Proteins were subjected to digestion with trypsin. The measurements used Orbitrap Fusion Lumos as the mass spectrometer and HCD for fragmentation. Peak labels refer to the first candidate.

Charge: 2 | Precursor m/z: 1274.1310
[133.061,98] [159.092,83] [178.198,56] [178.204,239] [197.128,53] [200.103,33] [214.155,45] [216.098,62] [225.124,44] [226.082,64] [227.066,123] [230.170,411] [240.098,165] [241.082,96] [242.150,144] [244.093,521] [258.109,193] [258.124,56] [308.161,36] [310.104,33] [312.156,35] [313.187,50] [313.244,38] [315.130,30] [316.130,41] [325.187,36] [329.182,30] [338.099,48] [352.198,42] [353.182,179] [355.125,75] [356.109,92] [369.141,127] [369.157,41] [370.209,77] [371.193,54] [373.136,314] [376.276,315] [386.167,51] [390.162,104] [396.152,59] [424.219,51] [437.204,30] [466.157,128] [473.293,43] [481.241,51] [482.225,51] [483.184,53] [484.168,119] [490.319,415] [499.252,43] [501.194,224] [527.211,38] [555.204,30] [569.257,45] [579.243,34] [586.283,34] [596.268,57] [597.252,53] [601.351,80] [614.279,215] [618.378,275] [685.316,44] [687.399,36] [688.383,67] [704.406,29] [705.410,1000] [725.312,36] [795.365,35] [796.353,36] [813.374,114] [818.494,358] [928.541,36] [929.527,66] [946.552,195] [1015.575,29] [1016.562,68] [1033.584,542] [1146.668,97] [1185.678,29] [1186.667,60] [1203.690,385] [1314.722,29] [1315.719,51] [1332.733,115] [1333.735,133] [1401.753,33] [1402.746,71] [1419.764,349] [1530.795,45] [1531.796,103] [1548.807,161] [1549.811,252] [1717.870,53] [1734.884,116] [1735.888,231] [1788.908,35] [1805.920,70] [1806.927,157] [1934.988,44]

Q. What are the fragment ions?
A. 376.276: y1 | 490.319: y2 | 618.378: y3 | 705.410: y4 | 818.494: y5 | 946.552: y6 | 1033.584: y7 | 1146.668: y8 | 1203.690: y9 | 1332.733: y10 | 1419.764: y11 | 1548.807: y12 | 1734.884: y13 | 1805.920: y14 | 244.093: b2 | 373.136: b3 | 501.194: b4 | 614.279: b5 | 813.374: b7 | 473.293: y2-NH3 | 601.351: y3-NH3 | 687.399: y4-H2O | 688.383: y4-NH3 | 928.541: y6-H2O | 929.527: y6-NH3 | 1015.575: y7-H2O | 1016.562: y7-NH3 | 1185.678: y9-H2O | 1186.667: y9-NH3 | 1314.722: y10-H2O | 1401.753: y11-H2O | 1402.746: y11-NH3 | 1530.795: y12-H2O | 1717.870: y13-NH3 | 1788.908: y14-NH3 | 226.082: b2-H2O | 227.066: b2-NH3 | 355.125: b3-H2O | 356.109: b3-NH3 | 483.184: b4-H2O | 484.168: b4-NH3 | 596.268: b5-H2O | 597.252: b5-NH3 | 725.312: b6-NH3 | 795.365: b7-H2O | 796.353: b7-NH3 | 216.098: a2 | 586.283: a5 | 200.103: int QA | 214.155: int QL-CO | 240.098: int QE-H2O | 242.150: int QL | 258.109: int QE | 258.124: int AW | 313.187: int LQA | 316.130: int WE | 329.182: int LSQ | 353.182: int EQL-H2O | 370.209: int QLQ | 371.193: int EQL | 386.167: int QEQ | 499.252: int QEQL | 159.092: W immonium | 230.170: tag ion | 1333.735: y10+i | 1549.811: y12+i | 1735.888: y13+i

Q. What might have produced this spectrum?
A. DQEQLQAWESEGLSQISQNK[TMT6plex] [0.99]

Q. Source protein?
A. UDP-N-acetylhexosamine pyrophosphorylase (Uap1, Q91YN5), residues 83 to 102.

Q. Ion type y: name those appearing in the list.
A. y1, y2, y3, y4, y5, y6, y7, y8, y9, y10, y11, y12, y13 and y14.

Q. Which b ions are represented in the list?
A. b2, b3, b4, b5 and b7.

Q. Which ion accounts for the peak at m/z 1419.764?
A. The annotation at m/z 1419.764 is y11, which stands for the last 11 residues (SEGLSQISQNK), charge 1+.